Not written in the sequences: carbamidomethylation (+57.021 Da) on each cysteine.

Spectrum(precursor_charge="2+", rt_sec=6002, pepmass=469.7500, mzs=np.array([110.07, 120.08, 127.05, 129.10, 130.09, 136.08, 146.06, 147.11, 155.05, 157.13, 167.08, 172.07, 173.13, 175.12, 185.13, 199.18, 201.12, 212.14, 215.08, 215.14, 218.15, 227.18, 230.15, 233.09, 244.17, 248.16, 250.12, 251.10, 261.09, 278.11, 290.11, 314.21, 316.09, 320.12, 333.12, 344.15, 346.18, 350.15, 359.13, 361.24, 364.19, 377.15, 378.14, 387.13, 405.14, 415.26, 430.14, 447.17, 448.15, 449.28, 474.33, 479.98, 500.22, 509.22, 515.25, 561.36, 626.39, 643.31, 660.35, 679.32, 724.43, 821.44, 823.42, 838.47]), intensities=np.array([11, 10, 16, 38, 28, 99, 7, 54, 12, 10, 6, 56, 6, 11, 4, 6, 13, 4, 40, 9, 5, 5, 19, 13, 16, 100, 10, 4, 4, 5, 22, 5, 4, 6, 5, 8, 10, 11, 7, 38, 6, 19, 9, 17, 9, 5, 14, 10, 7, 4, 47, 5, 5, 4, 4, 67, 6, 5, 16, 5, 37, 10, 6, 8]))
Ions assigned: y1-H2O (129.10), y1-NH3 (130.09), immonium Y (136.08), y1 (147.11), int(SL-CO) (173.13), int(LI-CO) (199.18), int(SL) (201.12), b2 (215.08), int(IT) (215.14), int(LI) (227.18), y2-H2O (230.15), int(YS-H2O) (233.09), y2 (248.16), int(NY-CO) (250.12), int(YS) (251.10), int(NY) (278.11), int(SLI) (314.21), int(YSL-H2O) (346.18), a3 (350.15), y3 (361.24), int(YSL) (364.19), b3 (378.14), int(SLIT) (415.26), b4-H2O (447.17), b4-NH3 (448.15), y4 (474.33), y5 (561.36), y6 (724.43), y7-NH3 (821.44), y7 (838.47)
Ranking:
1. [Carbamyl]-GNYSLITK	firm
Precursor mass error: -1.5 ppm; Share of listed intensity explained: 68%

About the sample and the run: Species of origin: Homo sapiens. Recorded for this sample: strain: HEK293T; material: cells; method: Q Exactive, data-dependent MS/MS. The digest was prepared with trypsin. Tandem mass spectra were obtained by HCD.